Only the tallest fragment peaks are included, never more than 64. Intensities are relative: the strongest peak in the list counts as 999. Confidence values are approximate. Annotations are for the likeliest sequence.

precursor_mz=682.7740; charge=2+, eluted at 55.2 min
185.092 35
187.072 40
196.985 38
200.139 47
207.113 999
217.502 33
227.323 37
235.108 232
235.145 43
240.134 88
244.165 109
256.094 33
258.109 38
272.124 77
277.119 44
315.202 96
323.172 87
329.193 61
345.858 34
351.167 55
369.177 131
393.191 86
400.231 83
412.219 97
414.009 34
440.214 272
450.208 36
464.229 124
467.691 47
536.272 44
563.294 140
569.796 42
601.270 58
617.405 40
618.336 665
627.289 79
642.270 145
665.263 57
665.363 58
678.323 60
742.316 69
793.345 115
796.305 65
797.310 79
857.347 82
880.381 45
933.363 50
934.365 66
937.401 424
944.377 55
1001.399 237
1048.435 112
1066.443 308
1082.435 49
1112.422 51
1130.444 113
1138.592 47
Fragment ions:
| m/z | ion |
|---|---|
| 393.191 | y3 +AM(ox)R |
| 464.229 | y4 +A |
| 627.289 | y5 +Y |
| 742.316 | y6 +D |
| 857.347 | y7 +D |
| 944.377 | y8 +S |
| 1001.399 | y9 +G |
| 1130.444 | y10 +E |
| 235.108 | b2 +SF |
| 329.193 | y3-CH4SO |
| 400.231 | y4-CH4SO |
| 563.294 | y5-CH4SO |
| 678.323 | y6-CH4SO |
| 793.345 | y7-CH4SO |
| 880.381 | y8-CH4SO |
| 937.401 | y9-CH4SO |
| 1066.443 | y10-CH4SO |
| 1112.422 | y10-H2O |
| 207.113 | a2 |
Possible sequences:
* SFEGSDDYAAM(ox)R - 99%
Molecular formula: C56H81N15O23S
Calculated monoisotopic mass: 1363.5350 Da
Mass error: -1.2 ppm
Intensity explained: 52%
From protein: UvrABC system protein C (uvrC, Q8KBI0)
Protein positions: 456-467
Protein's organism: Chlorobaculum tepidum
Neutral mass: 1363.533 Da
Order not shown by the fragments: S1-F2, A10-R12

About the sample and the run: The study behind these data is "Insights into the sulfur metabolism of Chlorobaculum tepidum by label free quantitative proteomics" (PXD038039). Species of origin: Chlorobaculum tepidum TLS. The sample: material: whole cell lysate; time: 20 hours post incubation. Protease used: trypsin. Fragmentation: HCD.